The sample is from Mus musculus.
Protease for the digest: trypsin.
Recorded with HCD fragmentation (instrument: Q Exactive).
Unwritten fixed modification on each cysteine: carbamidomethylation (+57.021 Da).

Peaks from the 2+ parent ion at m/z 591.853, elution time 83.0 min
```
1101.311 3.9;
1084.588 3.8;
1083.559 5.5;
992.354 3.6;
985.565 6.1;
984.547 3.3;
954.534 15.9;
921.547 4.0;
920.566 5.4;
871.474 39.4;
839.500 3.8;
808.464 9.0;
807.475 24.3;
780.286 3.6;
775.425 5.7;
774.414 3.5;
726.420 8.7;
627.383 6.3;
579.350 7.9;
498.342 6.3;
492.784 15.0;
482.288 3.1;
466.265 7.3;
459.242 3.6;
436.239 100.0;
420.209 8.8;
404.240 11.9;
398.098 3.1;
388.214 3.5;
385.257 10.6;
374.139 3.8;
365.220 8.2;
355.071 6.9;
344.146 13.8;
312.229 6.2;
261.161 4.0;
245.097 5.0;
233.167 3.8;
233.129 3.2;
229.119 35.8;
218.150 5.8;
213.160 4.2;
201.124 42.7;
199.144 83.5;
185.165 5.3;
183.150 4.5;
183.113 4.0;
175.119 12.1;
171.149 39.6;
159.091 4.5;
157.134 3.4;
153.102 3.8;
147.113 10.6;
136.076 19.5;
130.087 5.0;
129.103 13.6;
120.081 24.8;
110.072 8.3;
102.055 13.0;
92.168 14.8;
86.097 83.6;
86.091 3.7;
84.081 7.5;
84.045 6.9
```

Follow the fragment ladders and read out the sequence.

The neutral mass calculated from the precursor m/z 591.853 and charge 2+ is 1181.691 Da.

Series: y; read from: C-terminus; start: water plus a proton (19.018):
y1 175.119: +156.101 = R
y3 385.257: +210.138 = a gap that fits L/I + P (order open)
y4 498.342: +113.085 = L/I
y5 627.383: +129.041 = E
y6 774.414: +147.031 = M(+15.99)
y7 871.474: +97.060 = P
y8 984.547: +113.073 = L/I
From the last y ion to the whole peptide (MH+): 198.15 = a gap consistent with V + V

b series, N-terminal end first, starting from the mass of a proton (1.007):
b2 199.144: +198.137 = a gap consistent with V + V
b3 312.229: +113.085 = L/I

The steps fix [198.137 Da]LPM(+15.99)EL[210.138 Da]R, where a mass stands for residues that they leave open. Any L could be I.

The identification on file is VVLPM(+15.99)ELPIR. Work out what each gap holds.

198.137: VV, 198.137 by calculation
210.138: PI, 210.137 by calculation
Its calculated mass is 1181.684 Da, and the precursor gives 1181.691.

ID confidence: near certain
Peak assignments: [(84.045, "E-18 immonium"), (86.097, "L/I immonium"), (102.055, "E immonium"), (171.149, "a2"), (175.119, "y1"), (185.165, "internal-VL-28"), (199.144, "b2"), (213.160, "internal-VL"), (245.097, "internal-PM(+15.99)"), (312.229, "b3"), (374.139, "internal-PM(+15.99)E"), (385.257, "y3"), (404.240, "y7-64^2"), (436.239, "y7^2"), (492.784, "y8^2"), (498.342, "y4"), (627.383, "y5"), (774.414, "y6"), (807.475, "y7-64"), (871.474, "y7"), (984.547, "y8")]